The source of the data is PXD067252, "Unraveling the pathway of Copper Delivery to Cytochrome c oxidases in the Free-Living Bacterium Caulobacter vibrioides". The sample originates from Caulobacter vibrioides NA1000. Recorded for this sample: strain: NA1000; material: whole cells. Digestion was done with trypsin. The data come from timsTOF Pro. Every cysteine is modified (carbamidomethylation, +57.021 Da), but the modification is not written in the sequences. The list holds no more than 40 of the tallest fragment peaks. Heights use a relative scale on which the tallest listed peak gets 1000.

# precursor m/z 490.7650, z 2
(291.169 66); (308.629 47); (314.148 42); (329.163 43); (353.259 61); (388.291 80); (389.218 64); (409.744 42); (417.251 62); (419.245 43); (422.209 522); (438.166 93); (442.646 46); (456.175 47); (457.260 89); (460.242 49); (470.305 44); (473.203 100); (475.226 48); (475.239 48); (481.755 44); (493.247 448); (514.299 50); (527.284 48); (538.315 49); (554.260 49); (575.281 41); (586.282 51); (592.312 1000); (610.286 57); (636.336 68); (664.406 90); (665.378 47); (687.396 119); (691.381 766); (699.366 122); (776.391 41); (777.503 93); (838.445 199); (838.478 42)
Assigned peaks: 291.169 -> y3 | 389.218 -> b4 | 417.251 -> int AFVV | 422.209 -> y4 | 475.239 -> y5-H2O | 481.755 -> precursor-H2O(2+) | 493.247 -> y5 | 575.281 -> y6-NH3 | 592.312 -> y6 | 691.381 -> y7 | 838.445 -> y8
Assignment: AAFVVAMSGK [99%]
Modified residues: none; Elemental formula: C44H73N11O12S; Error: -0.7 ppm; Share of listed intensity explained: 64%; Cleavages seen: 6 of 9; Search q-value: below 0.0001; Organism: Caulobacter vibrioides